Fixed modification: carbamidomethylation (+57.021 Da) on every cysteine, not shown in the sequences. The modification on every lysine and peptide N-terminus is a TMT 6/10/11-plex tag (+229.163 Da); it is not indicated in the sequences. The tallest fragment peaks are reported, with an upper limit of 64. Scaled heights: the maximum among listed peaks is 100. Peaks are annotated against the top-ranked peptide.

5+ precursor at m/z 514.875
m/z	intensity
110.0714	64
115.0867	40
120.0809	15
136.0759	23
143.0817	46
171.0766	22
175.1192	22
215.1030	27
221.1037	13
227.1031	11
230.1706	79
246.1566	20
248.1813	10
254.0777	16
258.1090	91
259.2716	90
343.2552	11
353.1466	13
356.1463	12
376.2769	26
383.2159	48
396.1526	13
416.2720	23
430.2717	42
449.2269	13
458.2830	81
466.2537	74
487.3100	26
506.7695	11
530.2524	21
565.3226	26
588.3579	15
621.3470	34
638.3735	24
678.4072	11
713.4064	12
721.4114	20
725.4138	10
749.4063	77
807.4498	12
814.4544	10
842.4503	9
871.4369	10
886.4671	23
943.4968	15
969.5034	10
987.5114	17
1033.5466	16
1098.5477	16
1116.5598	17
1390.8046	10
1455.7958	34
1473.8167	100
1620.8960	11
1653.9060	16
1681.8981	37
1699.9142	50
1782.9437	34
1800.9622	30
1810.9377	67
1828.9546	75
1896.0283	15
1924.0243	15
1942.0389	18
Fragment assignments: 110.0714 is H immonium, 136.0759 is Y immonium, 175.1192 is y1, 227.1031 is int(PE), 230.1706 is cleaved tag, 246.1566 is y2, 343.2552 is b1, 356.1463 is int(PEE), 383.2159 is y3, 458.2830 is b2, 466.2537 is y4-64, 487.3100 is int(EK), 530.2524 is y4, 565.3226 is y5-64, 588.3579 is int(TEK), 621.3470 is b3, 678.4072 is y6-64, 713.4064 is int(EKPE), 721.4114 is a4, 725.4138 is int(HTEK), 749.4063 is b4, 807.4498 is y7-64, 886.4671 is b5, 969.5034 is b6-18, 987.5114 is b6, 1033.5466 is y9-64, 1098.5477 is b7-18, 1116.5598 is b7, 1390.8046 is y10-64, 1455.7958 is b8-18, 1473.8167 is b8, 1620.8960 is y12-64, 1681.8981 is b10-18, 1699.9142 is b10, 1800.9622 is a11, 1810.9377 is b11-18, 1828.9546 is b11, 1924.0243 is b12-18, 1942.0389 is b12
Peptide call: LDYQHTEKPEELVM[+15.9949]HAR (confident)
Modifications: oxidation on M14; Theoretical neutral mass: 2569.3365 Da; Matched intensity: 66%; Cleavages seen: 15 of 16; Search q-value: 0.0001; Protein match: Lactate utilization protein B (lutB, O07021); Location: 174-190; Protein's organism: Bacillus subtilis

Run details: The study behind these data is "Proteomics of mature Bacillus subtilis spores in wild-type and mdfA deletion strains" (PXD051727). Sample species: Bacillus subtilis PY79. Sample conditions: strain: PY79; material: mature spores; extract: high pH reversed-phase peptide fraction; fraction: 3. The peptides come from proteins digested with trypsin. The data come from Orbitrap Fusion.